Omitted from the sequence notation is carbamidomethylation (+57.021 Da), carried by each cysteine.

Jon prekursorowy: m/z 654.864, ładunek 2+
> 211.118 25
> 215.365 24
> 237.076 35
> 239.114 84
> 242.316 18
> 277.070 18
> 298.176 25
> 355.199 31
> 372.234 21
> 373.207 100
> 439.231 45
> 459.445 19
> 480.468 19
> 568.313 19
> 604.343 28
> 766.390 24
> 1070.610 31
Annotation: y3 at 373.207 | y9 at 1070.610 | y10(2+) at 604.343 | b2 at 239.114 | b3 at 439.231 | y3-H2O at 355.199 | a2 at 211.118
Interpretation: THK[Lactyl]VDLGLPEK (0.40)
Measured neutral mass: 1307.713 Da

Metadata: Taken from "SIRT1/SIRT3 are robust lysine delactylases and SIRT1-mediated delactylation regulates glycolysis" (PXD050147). The sample material stems from Homo sapiens. The peptides result from digestion with trypsin. Spectra were recorded on Q Exactive HF using HCD fragmentation.